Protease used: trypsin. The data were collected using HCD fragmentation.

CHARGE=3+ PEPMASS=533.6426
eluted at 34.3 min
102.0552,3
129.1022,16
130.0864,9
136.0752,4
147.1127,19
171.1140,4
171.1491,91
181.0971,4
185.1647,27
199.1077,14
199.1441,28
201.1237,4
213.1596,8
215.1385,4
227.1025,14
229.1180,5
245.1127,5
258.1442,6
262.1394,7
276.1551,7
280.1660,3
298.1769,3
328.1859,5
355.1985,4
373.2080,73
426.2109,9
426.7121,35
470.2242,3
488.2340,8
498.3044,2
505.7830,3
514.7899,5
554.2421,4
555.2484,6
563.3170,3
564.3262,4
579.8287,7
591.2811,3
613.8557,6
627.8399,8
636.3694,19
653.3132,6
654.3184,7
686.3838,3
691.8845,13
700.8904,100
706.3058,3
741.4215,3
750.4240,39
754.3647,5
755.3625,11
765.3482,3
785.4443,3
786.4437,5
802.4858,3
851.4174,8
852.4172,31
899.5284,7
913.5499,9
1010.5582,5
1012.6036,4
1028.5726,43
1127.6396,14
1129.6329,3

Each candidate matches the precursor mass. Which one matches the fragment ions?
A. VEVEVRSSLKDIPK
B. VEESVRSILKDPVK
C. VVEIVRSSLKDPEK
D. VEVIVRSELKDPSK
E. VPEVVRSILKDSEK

(C)

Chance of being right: 99%
Fragment ions:
  147.11 y1
  276.16 y2
  373.21 y3
  488.23 y4
  579.83 y10 2+
  636.37 y11 2+
  700.89 y12 2+
  750.42 y13 2+
  199.14 b2
  328.19 b3
  613.86 b11 2+
  129.10 y1-H2O
  130.09 y1-NH3
  258.14 y2-H2O
  355.20 y3-H2O
  470.22 y4-H2O
  691.88 y12-H2O 2+
  741.42 y13-H2O 2+
  171.15 a2
  185.16 int. IV-CO
  199.11 int. PE-CO
  201.12 int. SL
  213.16 int. IV
  227.10 int. PE
  229.12 int. VE
  498.30 int. EIVR
  102.06 E immonium